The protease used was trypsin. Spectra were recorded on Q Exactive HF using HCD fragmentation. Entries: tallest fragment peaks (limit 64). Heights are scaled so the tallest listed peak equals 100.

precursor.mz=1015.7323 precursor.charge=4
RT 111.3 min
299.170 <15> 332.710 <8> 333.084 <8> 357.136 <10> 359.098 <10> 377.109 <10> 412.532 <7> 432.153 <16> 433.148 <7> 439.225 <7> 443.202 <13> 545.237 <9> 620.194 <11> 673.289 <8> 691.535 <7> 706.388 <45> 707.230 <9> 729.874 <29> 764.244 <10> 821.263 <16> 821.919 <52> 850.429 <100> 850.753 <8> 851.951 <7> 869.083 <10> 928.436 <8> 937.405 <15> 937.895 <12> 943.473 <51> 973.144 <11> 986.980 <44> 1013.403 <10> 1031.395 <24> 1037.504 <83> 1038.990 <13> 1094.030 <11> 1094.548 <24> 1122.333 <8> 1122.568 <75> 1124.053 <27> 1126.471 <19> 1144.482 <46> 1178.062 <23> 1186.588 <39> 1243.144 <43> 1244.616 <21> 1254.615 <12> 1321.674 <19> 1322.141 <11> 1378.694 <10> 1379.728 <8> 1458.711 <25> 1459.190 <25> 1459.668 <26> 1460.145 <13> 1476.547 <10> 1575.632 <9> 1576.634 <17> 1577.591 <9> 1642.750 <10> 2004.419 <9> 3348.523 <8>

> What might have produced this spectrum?
DTC[Carbamidomethyl]AGDSGGPLIC[Carbamidomethyl]DGVLQGITSWGPSPC[Carbamidomethyl]GKPNVPGIYTR (confidence 0.99)

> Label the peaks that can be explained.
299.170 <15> [LQG internal] 332.710 <8> [none] 333.084 <8> [C[Carbamidomethyl]DG internal] 357.136 <10> [none] 359.098 <10> [b3-H2O] 377.109 <10> [b3] 412.532 <7> [none] 432.153 <16> [C[Carbamidomethyl]DGV internal] 433.148 <7> [none] 439.225 <7> [y3] 443.202 <13> [PC[Carbamidomethyl]GK internal] 545.237 <9> [none] 620.194 <11> [b6] 673.289 <8> [none] 691.535 <7> [none] 706.388 <45> [y6] 707.230 <9> [b7] 729.874 <29> [y13²⁺] 764.244 <10> [b8] 821.263 <16> [b9] 821.919 <52> [y15²⁺] 850.429 <100> [y16²⁺] 850.753 <8> [none] 851.951 <7> [none] 869.083 <10> [none] 928.436 <8> [none] 937.405 <15> [none] 937.895 <12> [none] 943.473 <51> [y17²⁺] 973.144 <11> [none] 986.980 <44> [y18²⁺] 1013.403 <10> [b11-H2O] 1031.395 <24> [b11] 1037.504 <83> [y19²⁺] 1038.990 <13> [none] 1094.030 <11> [y20²⁺] 1094.548 <24> [none] 1122.333 <8> [none] 1122.568 <75> [y21²⁺] 1124.053 <27> [none] 1126.471 <19> [b12-H2O] 1144.482 <46> [b12] 1178.062 <23> [y22-NH3²⁺] 1186.588 <39> [y22²⁺] 1243.144 <43> [y23²⁺] 1244.616 <21> [none] 1254.615 <12> [none] 1321.674 <19> [none] 1322.141 <11> [none] 1378.694 <10> [y26²⁺] 1379.728 <8> [none] 1458.711 <25> [y27²⁺] 1459.190 <25> [none] 1459.668 <26> [none] 1460.145 <13> [none] 1476.547 <10> [b15] 1575.632 <9> [b16] 1576.634 <17> [none] 1577.591 <9> [none] 1642.750 <10> [none] 2004.419 <9> [none] 3348.523 <8> [none]